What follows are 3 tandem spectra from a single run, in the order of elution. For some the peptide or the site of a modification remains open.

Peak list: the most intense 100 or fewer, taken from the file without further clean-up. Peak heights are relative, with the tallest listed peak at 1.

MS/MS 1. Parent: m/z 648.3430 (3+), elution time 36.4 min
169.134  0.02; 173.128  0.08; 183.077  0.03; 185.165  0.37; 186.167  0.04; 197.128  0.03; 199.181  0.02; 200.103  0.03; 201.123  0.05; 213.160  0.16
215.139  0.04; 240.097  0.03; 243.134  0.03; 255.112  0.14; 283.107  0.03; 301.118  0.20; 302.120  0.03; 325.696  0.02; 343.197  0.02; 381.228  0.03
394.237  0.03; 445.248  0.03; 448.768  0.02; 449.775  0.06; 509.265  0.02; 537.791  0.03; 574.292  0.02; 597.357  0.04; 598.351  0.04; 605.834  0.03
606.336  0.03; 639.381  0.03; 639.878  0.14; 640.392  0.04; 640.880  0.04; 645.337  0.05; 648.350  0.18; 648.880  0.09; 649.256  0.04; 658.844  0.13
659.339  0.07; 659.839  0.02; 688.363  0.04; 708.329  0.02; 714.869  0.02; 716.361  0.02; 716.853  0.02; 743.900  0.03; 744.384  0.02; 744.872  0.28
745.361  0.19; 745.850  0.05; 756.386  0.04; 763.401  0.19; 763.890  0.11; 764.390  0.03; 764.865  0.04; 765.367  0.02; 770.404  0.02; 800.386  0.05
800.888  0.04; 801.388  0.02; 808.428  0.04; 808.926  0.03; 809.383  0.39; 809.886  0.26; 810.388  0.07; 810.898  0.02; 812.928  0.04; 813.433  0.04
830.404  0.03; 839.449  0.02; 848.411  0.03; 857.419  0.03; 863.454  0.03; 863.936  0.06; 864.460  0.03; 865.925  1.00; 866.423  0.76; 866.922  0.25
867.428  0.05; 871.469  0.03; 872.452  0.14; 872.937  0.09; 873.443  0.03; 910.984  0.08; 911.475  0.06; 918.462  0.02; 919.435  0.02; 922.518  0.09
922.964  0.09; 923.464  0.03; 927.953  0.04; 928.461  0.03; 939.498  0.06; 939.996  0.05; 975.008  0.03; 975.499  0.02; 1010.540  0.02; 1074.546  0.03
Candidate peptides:
* VIIEGDLERTEERAELA: confident
Assignments: y6 (688.363), y8 (918.462), y9 (1074.546), y9^2 (537.791), y11^2 (658.844), y12^2 (716.361), y13^2 (744.872), y14^2 (809.383), y15^2 (865.925), b2 (213.160), y7-NH3 (800.386), y15-NH3^2 (857.419), a2 (185.165), int(IE-CO) (215.139), int(IE) (243.134), a2 isotope (186.167), y11^2 isotope (659.339), y11^2 2nd isotope (659.839), y7-NH3 isotope (801.388), y14^2 isotope (809.886), y14^2 2nd isotope (810.388), y15^2 isotope (866.423), y15^2 2nd isotope (866.922), y15^2 3rd isotope (867.428)

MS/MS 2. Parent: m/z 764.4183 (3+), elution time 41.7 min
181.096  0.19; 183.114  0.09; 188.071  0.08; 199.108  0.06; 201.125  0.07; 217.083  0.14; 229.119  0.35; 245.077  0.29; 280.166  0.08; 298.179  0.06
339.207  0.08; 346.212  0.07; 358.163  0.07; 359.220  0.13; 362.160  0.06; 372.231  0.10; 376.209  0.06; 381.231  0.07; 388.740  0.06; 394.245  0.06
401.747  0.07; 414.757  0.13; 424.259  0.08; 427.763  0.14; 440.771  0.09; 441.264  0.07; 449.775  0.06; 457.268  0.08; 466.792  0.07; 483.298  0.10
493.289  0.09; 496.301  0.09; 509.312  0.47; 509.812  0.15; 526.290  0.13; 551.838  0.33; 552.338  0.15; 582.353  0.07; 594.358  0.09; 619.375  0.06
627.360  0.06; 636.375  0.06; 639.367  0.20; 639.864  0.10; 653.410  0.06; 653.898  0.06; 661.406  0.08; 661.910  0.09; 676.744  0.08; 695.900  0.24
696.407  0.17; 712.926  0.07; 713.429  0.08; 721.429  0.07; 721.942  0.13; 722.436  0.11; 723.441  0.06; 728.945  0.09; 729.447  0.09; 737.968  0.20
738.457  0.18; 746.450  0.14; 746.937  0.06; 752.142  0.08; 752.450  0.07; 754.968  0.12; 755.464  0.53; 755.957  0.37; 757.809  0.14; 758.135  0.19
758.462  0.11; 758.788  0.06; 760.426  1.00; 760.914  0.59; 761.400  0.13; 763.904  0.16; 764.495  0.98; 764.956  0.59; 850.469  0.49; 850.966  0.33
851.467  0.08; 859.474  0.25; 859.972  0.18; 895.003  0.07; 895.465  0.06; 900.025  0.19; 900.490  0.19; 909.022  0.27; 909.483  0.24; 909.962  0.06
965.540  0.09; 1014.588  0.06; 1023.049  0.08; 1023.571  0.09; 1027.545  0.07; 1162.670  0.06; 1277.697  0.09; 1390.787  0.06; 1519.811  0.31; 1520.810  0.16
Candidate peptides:
* AGKHVPRAVFVDLEPTVIDEV: confident
Assignments: y3 (362.160), b5 (493.289), b7 (746.450), b11 (1162.670), b12 (1277.697), b12^2 (639.367), b13 (1390.787), b13^2 (695.900), b14 (1519.811), b14^2 (760.426), b16^2 (859.474), b17^2 (909.022), b18^2 (965.540), b19^2 (1023.049), y2-H2O (229.119), b4-H2O (376.209), b9-H2O^2 (449.775), b16-H2O^2 (850.469), b17-NH3^2 (900.490), int(PTV-H2O) (280.166), int(PTV) (298.179), int(VFV) (346.212), int(DLE) (358.163), int(PTVID) (526.290), b12^2 isotope (639.864), b13^2 isotope (696.407), b16-H2O^2 isotope (850.966), b16-H2O^2 2nd isotope (851.467), b16^2 isotope (859.972), b14 isotope (1520.810)

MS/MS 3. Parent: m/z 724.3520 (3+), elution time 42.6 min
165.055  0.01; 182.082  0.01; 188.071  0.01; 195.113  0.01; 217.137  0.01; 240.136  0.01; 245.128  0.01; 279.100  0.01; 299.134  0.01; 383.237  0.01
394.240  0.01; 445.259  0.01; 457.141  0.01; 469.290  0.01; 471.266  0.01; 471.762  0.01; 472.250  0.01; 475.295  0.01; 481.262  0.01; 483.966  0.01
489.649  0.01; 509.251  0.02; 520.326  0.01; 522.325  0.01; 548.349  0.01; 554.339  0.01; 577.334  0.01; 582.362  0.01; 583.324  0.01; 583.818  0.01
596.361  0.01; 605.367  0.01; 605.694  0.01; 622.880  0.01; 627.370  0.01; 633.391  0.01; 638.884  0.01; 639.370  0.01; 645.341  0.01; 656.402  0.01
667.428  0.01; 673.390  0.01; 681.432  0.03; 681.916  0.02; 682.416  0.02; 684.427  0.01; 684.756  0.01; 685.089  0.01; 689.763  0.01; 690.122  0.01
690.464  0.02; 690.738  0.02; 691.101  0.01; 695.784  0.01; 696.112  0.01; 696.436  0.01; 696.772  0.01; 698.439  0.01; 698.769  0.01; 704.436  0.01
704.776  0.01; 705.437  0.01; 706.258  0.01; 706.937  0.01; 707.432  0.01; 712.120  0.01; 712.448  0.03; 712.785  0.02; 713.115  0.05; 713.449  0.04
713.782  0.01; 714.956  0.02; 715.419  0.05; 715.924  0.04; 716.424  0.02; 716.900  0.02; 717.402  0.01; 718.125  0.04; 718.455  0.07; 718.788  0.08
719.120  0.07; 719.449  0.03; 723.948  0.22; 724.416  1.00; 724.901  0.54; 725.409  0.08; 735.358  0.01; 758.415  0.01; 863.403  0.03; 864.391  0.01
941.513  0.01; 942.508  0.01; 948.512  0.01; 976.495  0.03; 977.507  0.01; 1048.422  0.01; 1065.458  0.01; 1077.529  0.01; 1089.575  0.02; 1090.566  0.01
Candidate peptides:
* (-17.03)-QLFHPEQLITGKEDAANNY: likely
* (-17.03)-QIFHPEQLITGKEDAANNY: unlikely
Assignments, taking the likeliest candidate: y1 (182.082), b4 (509.251), b6 (735.358), b7 (863.403), b8 (976.495), b9 (1089.575), y2-NH3 (279.100), y10-NH3 (1065.458), b8 isotope (977.507)

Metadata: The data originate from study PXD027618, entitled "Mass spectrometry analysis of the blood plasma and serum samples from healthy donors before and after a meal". The biological source of the sample is Homo sapiens. Recorded for this sample: material: blood serum; clinical group: healthy; extract: endogenous peptides (below 10 kDa ultrafiltrate, C18 desalted). No protease was added before measurement. Instrument used: Q Exactive HF.